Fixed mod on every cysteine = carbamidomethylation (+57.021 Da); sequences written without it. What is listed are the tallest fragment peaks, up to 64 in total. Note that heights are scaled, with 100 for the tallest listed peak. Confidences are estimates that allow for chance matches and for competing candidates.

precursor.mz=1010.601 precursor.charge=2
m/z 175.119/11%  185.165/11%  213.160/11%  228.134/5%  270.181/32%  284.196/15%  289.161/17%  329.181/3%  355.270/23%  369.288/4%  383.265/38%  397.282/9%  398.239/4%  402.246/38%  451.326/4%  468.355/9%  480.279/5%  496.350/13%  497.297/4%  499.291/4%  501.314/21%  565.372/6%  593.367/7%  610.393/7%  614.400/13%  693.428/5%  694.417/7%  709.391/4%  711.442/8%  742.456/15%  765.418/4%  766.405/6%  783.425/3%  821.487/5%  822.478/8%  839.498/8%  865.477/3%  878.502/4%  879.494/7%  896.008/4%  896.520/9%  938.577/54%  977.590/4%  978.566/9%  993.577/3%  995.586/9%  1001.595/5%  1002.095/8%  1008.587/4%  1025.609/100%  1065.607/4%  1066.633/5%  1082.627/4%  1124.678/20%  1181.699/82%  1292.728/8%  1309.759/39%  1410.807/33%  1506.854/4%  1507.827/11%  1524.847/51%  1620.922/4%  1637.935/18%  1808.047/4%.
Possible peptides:
- VIGLLNTQGVSPVQLVLNR	high
PTMs: none | Matched intensity: 92% | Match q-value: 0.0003
Interpreted peaks: 1025.609 y9, 1181.699 y11, 938.577 y8, 1524.847 y14, 1309.759 y12, 402.246 y3, 383.265 b4, 1410.807 y13, 270.181 b3, 355.270 a4, 501.314 y4, 1124.678 y10, 1637.935 y15, 289.161 y2, 284.196 internal IGL, 742.456 y6, 614.400 y5, 496.350 b5, 213.160 b2, 185.165 a2, 1507.827 y14-NH3, 175.119 y1, 468.355 a5, 397.282 internal IGLL, 995.586 b10, 896.520 b9, 978.566 b10-NH3, 711.442 b7, 839.498 b8, 1002.095 prec-NH3++, 1292.728 y12-NH3, 822.478 b8-NH3, 610.393 b6, 694.417 b7-NH3, 879.494 b9-NH3, 593.367 b6-NH3, 821.487 b8-H2O, 693.428 b7-H2O, 1001.595 prec-H2O++, 228.134 internal LN, 1808.047 y17, 1008.587 y9-NH3, 896.008 y17-NH3++, 878.502 b9-H2O, 1082.627 b11, 398.239 internal GLLN, 329.181 internal LNT

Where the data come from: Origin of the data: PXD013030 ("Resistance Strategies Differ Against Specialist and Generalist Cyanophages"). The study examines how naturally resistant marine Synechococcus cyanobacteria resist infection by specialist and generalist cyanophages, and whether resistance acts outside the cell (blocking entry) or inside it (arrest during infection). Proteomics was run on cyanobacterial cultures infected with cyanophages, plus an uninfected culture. Sample conditions: organism: Synechococcus; treatment: cyanophage infection. Digestion enzyme: trypsin. Measured on Q Exactive (HCD).